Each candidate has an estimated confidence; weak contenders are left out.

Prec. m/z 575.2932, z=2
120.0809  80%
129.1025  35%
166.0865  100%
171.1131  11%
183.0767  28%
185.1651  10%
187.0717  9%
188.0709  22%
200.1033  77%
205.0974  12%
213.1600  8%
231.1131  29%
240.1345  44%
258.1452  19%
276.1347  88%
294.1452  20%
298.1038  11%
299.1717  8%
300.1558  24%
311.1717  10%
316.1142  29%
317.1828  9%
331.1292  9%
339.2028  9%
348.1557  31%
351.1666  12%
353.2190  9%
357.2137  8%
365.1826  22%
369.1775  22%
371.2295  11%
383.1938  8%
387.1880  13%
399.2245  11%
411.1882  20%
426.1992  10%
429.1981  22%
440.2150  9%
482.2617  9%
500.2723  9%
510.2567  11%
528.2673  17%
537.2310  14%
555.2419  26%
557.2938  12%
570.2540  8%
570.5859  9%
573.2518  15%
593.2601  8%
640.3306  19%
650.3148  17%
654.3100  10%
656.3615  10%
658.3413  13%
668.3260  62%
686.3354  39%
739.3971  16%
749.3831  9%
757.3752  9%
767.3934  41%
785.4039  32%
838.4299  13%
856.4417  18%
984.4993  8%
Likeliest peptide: EKEGELVAQF
Estimated confidence: 0.99
Chemical formula: C51H80N12O18; Precursor mass error: +0.4 ppm; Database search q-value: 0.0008; Protein's organism: Caenorhabditis elegans; Precursor neutral mass: 1148.572 Da; Residues the ladder does not order: E1-K2, G4-E5
Peak labels:
120.0809  80% "Imm-F"
129.1025  35% "n/a"
166.0865  100% "y1"
171.1131  11% "internal-VA"
183.0767  28% "n/a"
185.1651  10% "internal-LV-CO"
187.0717  9% "internal-EG"
188.0709  22% "n/a"
200.1033  77% "internal-AQ"
205.0974  12% "n/a"
213.1600  8% "internal-LV"
231.1131  29% "n/a"
240.1345  44% "b2-H2O"
258.1452  19% "b2"
276.1347  88% "y2-H2O"
294.1452  20% "y2"
298.1038  11% "internal-EGE-H2O"
299.1717  8% "internal-VAQ"
300.1558  24% "internal-GEL"
311.1717  10% "n/a"
316.1142  29% "internal-EGE"
317.1828  9% "n/a"
331.1292  9% "n/a"
339.2028  9% "n/a"
348.1557  31% "y3-NH3"
351.1666  12% "n/a"
353.2190  9% "n/a"
357.2137  8% "n/a"
365.1826  22% "y3"
369.1775  22% "b3-H2O"
371.2295  11% "n/a"
383.1938  8% "n/a"
387.1880  13% "b3"
399.2245  11% "internal-GELV"
411.1882  20% "n/a"
426.1992  10% "b4-H2O"
429.1981  22% "internal-EGEL"
440.2150  9% "n/a"
482.2617  9% "n/a"
500.2723  9% "n/a"
510.2567  11% "n/a"
528.2673  17% "n/a"
537.2310  14% "n/a"
555.2419  26% "b5-H2O"
557.2938  12% "n/a"
570.2540  8% "n/a"
570.5859  9% "n/a"
573.2518  15% "b5"
593.2601  8% "n/a"
640.3306  19% "n/a"
650.3148  17% "n/a"
654.3100  10% "n/a"
656.3615  10% "n/a"
658.3413  13% "a6"
668.3260  62% "b6-H2O"
686.3354  39% "b6"
739.3971  16% "n/a"
749.3831  9% "n/a"
757.3752  9% "n/a"
767.3934  41% "b7-H2O"
785.4039  32% "b7"
838.4299  13% "b8-H2O"
856.4417  18% "b8"
984.4993  8% "b9"

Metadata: Organism of origin: Caenorhabditis elegans. Recorded for this sample: strain: syp-4::ha(ie29); gfp::cosa-1(meIs8); genotype: HA-tagged SYP-4, GFP-tagged COSA-1; material: meiotic nuclei from germline; time: young adult (48 hours after L1); medium: peptone-enriched nematode growth medium with E. coli OP50; treatment: bait: anti-HA antibody (SYP-4::HA); extract: anti-HA immunoprecipitation, in-gel digestion. For digestion, chymotrypsin was used.